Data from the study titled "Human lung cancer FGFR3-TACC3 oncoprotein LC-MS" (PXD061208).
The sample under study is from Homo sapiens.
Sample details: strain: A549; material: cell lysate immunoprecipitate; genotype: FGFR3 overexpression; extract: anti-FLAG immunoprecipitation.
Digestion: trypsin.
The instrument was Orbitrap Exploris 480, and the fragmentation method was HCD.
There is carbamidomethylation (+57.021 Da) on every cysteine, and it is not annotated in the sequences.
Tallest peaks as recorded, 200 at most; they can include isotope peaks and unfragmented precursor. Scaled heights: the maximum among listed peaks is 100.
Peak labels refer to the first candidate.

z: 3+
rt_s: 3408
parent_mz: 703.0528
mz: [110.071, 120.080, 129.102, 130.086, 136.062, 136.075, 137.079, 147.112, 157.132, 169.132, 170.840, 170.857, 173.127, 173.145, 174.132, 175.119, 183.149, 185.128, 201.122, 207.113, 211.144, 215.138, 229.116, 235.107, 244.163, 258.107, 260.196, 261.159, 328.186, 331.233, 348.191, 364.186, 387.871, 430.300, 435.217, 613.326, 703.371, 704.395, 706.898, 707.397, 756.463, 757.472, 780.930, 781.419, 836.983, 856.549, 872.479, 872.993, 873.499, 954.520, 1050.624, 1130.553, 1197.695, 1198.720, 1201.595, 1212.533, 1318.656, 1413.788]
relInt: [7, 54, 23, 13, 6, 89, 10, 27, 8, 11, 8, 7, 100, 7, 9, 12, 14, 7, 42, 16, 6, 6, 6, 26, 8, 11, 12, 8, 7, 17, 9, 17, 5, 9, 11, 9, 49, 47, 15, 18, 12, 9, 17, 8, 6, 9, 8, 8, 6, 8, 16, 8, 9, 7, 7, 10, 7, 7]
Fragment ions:
ion	m/z
y(1) +K	147.112
y(2) +L	260.196
y(3) +A	331.233
y(4) +V	430.300
y(8)	856.549
y(10) +GH	1050.624
y(11) +F	1197.695
y(13)^2 +SQ	706.898
b(2) +SL	201.122
b(3) +Y	364.186
b(4) +A	435.217
y(1)-H2O	129.102
y(1)-NH3	130.086
a(2)	173.127
int. AL-CO	157.132
int. AL	185.128
int. YA-CO	207.113
int. DI	229.116
int. YA	235.107
int. LF	261.159
int. VDI	328.186
int. LYA	348.191
immonium H	110.071
immonium F	120.080
immonium Y	136.075
immonium Y M+1	137.079
a(2) M+1	174.132
y(13)^2 M+1	707.397
Putative peptide: SLYALFSQFGHVVDIVALK, firm
Mods: none; Formula: C101H155N23O26; Calculated monoisotopic mass: 2106.1514 Da; Precursor mass error: -7.0 ppm; Explained intensity: 64%; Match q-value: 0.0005; Protein: U2 small nuclear ribonucleoprotein B'' (SNRPB2, P08579); Location: 26-44; Species: Homo sapiens; Measured neutral mass: 2106.137 Da; Stretches of unproven order: S1-L2, L5-F6, S7-Q8, G10-H11, V12-I15